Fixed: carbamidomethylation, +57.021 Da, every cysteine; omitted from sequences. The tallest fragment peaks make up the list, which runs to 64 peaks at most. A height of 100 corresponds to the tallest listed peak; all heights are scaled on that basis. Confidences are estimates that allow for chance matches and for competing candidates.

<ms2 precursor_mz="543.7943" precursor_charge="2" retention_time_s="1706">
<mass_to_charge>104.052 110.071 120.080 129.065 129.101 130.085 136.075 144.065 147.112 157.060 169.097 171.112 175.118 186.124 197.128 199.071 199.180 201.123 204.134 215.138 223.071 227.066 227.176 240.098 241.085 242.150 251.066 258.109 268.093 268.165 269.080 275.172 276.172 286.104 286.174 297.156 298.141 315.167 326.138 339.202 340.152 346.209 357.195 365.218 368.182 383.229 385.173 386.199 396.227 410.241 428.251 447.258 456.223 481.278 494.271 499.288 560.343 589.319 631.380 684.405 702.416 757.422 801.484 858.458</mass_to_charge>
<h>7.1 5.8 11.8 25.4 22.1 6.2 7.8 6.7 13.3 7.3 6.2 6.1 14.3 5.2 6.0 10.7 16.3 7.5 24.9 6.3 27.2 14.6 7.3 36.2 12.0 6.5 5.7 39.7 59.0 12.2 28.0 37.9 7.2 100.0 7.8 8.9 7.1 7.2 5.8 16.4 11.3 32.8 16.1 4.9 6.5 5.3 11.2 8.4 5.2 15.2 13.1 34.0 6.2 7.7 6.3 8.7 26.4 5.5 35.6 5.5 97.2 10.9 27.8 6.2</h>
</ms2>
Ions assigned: y1 +K (147.112); y2 +G (204.134); y3 +A (275.172); y4 +A (346.209); y5 +T (447.258); y6 +L (560.343); y7 +A (631.380); y8 +A (702.416); y9 +V (801.484); b1 +[+42.0106]-N (157.060); b2 +E (286.104); b3 +V (385.173); y1-18 (129.101); y1-17 (130.085); y2-18 (186.124); y8-18 (684.405); b2-18 (268.093); b2-17 (269.080); a1 (129.065); a2 (258.109); int. VA (171.112); int. LT-18 (197.128); int. LT (215.138); int. VAA (242.150)
Matches:
- [+42.0106]-NEVAALTAAGK (80%)
Neutral mass: 1085.574 Da

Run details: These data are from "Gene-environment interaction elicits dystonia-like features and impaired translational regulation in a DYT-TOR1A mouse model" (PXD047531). Organism(s): Mus musculus. The sample: material: cerebral cortex; treatment: naive (no nerve injury); fraction: 5. enzyme=trypsin. Data were collected with HCD fragmentation on Orbitrap Fusion.